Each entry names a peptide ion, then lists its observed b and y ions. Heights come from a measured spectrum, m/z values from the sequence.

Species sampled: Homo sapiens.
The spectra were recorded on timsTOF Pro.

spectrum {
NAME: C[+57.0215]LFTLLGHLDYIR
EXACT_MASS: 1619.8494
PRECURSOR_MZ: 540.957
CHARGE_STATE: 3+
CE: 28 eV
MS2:
274.122 62 "b2"; 288.203 56 "y2"
408.722 46 "y6 2+"; 421.190 29 "b3"
437.233 47 "y7 2+"; 451.266 45 "y3"
493.775 46 "y8 2+"; 522.238 35 "b4"
550.317 59 "y9 2+"; 566.293 41 "y4"
600.840 100 "y10 2+"; 635.322 35 "b5"
674.375 41 "y11 2+"; 679.377 62 "y5"
730.917 59 "y12 2+"; 816.436 22 "y6"
873.458 44 "y7"; 986.542 64 "y8"
1099.626 6 "y9"
}

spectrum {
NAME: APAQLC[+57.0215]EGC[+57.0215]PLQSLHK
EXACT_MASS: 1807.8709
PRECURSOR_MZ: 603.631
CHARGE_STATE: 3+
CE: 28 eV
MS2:
240.134 70 "b3"; 368.193 72 "b4"
411.745 61 "y7 2+"; 481.277 53 "b5"
484.288 100 "y4"; 491.761 96 "y8 2+"
584.793 47 "y10 2+"; 612.346 65 "y5"
641.308 39 "b6"; 721.350 88 "y12 2+"
725.430 61 "y6"; 770.350 32 "b7"
820.898 70 "y14 2+"; 822.483 86 "y7"
827.372 42 "b8"; 869.424 70 "y15 2+"
987.402 41 "b9"; 1039.535 59 "y9"
1328.609 40 "y11"
}

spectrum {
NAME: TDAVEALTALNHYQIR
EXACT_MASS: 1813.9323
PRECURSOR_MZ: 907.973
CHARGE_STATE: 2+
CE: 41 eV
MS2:
217.082 62 "b2"; 288.119 100 "b3"
288.203 60 "y2"; 387.187 68 "b4"
416.262 65 "y3"; 516.230 18 "b5"
579.325 43 "y4"; 587.267 87 "b6"
700.351 35 "b7"; 716.384 35 "y5"
801.399 51 "b8"; 830.427 41 "y6"
872.436 37 "b9"; 943.511 31 "y7"
1014.548 50 "y8"; 1115.596 37 "y9"
1228.680 6 "y10"; 1299.717 31 "y11"
}